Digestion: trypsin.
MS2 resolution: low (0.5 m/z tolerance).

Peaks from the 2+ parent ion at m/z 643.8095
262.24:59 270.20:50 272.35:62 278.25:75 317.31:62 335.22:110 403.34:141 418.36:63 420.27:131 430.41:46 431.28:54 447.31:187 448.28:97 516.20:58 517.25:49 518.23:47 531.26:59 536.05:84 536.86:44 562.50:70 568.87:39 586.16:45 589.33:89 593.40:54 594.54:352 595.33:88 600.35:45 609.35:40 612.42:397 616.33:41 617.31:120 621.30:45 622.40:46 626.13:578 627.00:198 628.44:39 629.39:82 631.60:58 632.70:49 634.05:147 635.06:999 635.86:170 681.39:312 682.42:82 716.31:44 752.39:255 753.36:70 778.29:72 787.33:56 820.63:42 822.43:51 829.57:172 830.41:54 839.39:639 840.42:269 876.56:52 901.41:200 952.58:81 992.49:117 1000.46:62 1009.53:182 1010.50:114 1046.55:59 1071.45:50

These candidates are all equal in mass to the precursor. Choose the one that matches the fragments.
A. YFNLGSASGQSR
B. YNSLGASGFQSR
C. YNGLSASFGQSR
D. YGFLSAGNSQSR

C
Per candidate, the matched b and y ions number 8 for A, 8 for B, 13 for C and 3 for D.

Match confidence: near certain, 99%
Assigned peaks: {"y2": 262.24, "b2": 278.25, "b3-H2O": 317.31, "b3": 335.22, "a4 or y8^2": 420.27, "b4-NH3": 431.28, "y4": 447.31, "b4": 448.28, "y11^2": 562.50, "b6-NH3": 589.33, "y5": 594.54, "prec-H2O^2": 635.06, "y6": 681.39, "y6 iso1": 682.42, "y7": 752.39, "y7 iso1": 753.36, "y8": 839.39, "y9": 952.58, "y10-NH3": 992.49, "y10": 1009.53, "y10 iso1": 1010.50}